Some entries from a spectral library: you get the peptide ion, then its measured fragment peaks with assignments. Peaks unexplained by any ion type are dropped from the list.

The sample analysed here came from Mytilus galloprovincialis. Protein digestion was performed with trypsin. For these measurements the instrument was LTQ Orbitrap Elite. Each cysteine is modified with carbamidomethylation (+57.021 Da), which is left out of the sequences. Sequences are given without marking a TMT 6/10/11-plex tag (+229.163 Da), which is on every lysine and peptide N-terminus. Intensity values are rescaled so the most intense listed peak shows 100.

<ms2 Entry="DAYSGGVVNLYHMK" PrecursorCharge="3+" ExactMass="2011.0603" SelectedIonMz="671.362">
<peaks>
  <Peak mass_to_charge="110.07" relInt="38" assignment="immonium H"/>
  <Peak mass_to_charge="136.08" relInt="11" assignment="immonium Y"/>
  <Peak mass_to_charge="230.17" relInt="100" assignment="intact tag"/>
  <Peak mass_to_charge="345.20" relInt="7" assignment="b1"/>
  <Peak mass_to_charge="376.28" relInt="52" assignment="y1"/>
  <Peak mass_to_charge="388.24" relInt="8" assignment="a2"/>
  <Peak mass_to_charge="507.32" relInt="24" assignment="y2"/>
  <Peak mass_to_charge="579.30" relInt="15" assignment="b3"/>
  <Peak mass_to_charge="644.38" relInt="16" assignment="y3"/>
  <Peak mass_to_charge="723.35" relInt="8" assignment="b5"/>
  <Peak mass_to_charge="780.37" relInt="67" assignment="b6"/>
  <Peak mass_to_charge="807.44" relInt="12" assignment="y4"/>
  <Peak mass_to_charge="851.45" relInt="19" assignment="a7"/>
  <Peak mass_to_charge="879.44" relInt="29" assignment="b7"/>
  <Peak mass_to_charge="1092.55" relInt="19" assignment="b9"/>
</peaks>
</ms2>
Match confidence: 0.99